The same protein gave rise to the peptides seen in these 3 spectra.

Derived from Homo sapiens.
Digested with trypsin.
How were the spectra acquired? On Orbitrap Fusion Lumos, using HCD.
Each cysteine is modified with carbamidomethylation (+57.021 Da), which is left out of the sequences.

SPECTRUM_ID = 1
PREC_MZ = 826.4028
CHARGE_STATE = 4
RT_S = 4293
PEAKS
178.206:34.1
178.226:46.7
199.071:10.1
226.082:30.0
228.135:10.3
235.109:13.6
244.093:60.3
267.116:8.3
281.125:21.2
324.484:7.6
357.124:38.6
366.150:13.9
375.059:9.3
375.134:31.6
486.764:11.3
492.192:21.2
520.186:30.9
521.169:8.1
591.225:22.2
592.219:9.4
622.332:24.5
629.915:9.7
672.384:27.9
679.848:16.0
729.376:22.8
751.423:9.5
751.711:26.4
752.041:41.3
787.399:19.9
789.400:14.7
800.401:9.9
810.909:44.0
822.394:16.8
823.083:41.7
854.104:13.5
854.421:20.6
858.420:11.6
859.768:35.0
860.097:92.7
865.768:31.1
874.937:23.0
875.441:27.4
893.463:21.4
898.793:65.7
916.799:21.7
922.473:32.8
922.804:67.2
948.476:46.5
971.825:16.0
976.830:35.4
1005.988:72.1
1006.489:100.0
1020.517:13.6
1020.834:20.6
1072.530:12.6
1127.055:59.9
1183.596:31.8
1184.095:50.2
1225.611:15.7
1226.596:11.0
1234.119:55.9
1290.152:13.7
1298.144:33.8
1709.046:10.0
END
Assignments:
226.082	b2-H2O
228.135	internal-VQ
235.109	internal-YA
244.093	b2
357.124	b3-H2O
366.150	internal-MYA
375.134	b3
486.764	y9++
520.186	b4-H2O
521.169	b4-NH3
591.225	b5-H2O
622.332	y11++
672.384	y6
679.848	y12++
729.376	y13++
751.711	y18+++
752.041	y18+++ isotope
787.399	y7
789.400	y19+++
810.909	y14++
823.083	y20+++
865.768	y21+++
874.937	y15++
875.441	y15++ isotope
898.793	y22+++
922.473	y23+++
922.804	y23+++ isotope
948.476	y16++
976.830	y24+++
1005.988	y17++
1006.489	y17++ isotope
1020.517	y25+++
1127.055	y18++
1183.596	y19++
1184.095	y19++ isotope
1225.611	y20-NH3++
1234.119	y20++
1298.144	y21++
First choice: ENMYAVQTLK(+114.04)DFQYVDRDGKDQGVNVR
Certainty: firm, 99%
Other candidates: none

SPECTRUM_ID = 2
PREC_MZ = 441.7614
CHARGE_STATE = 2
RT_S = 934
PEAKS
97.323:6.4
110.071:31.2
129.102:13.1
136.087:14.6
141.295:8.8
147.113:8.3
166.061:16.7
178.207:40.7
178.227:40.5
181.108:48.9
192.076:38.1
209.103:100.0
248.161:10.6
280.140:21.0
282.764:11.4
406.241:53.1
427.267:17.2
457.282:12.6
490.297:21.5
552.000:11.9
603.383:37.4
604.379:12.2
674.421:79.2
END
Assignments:
110.071	Imm-H
129.102	y1-H2O
147.113	y1
181.108	a2
209.103	b2
248.161	y2
280.140	b3
406.241	y6++
427.267	internal-ALK(+114.04)
490.297	y3
603.383	y4
674.421	y5
First choice: AHALK(+114.04)TK
Certainty: firm, 99%
Other candidates: none

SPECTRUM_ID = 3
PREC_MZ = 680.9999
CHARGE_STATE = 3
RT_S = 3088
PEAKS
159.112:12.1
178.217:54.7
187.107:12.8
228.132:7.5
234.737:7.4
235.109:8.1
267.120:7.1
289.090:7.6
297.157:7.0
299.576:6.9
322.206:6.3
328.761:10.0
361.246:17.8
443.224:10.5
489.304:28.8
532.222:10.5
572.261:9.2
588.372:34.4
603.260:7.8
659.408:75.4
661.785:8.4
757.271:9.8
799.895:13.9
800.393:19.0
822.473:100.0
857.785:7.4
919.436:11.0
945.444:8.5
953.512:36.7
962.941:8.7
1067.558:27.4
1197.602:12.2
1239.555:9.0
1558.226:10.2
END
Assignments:
159.112	a2
187.107	b2
235.109	internal-YA
297.157	b3-H2O
361.246	y3
443.224	b4
489.304	y4
532.222	internal-CK(+114.04)E
588.372	y5
603.260	b5
659.408	y6
799.895	y12++
800.393	y12++ isotope
822.473	y7
919.436	y14-NH3++
953.512	y8
962.941	y15-NH3++
1067.558	y9
First choice: VSQQCK(+114.04)ENMYAVQTLK
Certainty: firm, 99%
Other candidates: none

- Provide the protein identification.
  Epsin-1 (EPN1, Q9Y6I3).

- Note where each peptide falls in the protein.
  VSQQCKENMYAVQTLK (92-107), ENMYAVQTLKDFQYVDRDGKDQGVNVR (98-124), AHALKTK (145-151).

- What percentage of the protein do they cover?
  The protein has 576 residues and they cover 40 of them (7%).